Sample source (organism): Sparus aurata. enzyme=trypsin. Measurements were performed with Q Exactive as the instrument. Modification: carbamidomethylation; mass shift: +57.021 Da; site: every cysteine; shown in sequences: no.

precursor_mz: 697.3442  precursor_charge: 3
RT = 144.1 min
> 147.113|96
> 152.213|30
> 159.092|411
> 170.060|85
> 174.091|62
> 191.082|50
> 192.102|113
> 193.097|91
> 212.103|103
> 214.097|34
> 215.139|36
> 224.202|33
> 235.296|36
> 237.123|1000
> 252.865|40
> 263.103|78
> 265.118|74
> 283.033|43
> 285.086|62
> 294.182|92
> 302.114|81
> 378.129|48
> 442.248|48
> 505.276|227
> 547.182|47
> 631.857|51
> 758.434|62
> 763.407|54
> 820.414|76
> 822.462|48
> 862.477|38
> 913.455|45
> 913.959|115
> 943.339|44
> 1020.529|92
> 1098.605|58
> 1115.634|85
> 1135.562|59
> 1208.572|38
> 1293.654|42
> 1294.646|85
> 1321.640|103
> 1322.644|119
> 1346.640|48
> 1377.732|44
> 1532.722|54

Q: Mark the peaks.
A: 147.113 [y1 +K], 294.182 [y2 +F], 505.276 [y4 +PN], 862.477 [y7 +PFL], 1115.634 [y9 +PR], 631.857 [y10(2+) +F], 1377.732 [y11 +D], 820.414 [y13(2+) +DF], 913.455 [y14(2+) +W], 265.118 [b2 +TY], 1098.605 [y9-NH3], 237.123 [a2], 212.103 [internal-PN], 263.103 [internal-DF], 302.114 [internal-WD], 378.129 [internal-DFD], 159.092 [immonium W]

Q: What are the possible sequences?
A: TYWDFDFPRPFLPNFK
Confidence in the match: high, 99%

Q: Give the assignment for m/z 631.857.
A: mz=631.857; ion=y10(2+); description=the last 10 residues (FPRPFLPNFK), charge 2+

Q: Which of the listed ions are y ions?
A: y1, y2, y4, y7, y9, y10, y11, y13 and y14.

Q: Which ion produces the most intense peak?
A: Ion: a2. m/z: 237.123. Corresponds to the first 2 residues (TY), charge 1+, minus CO.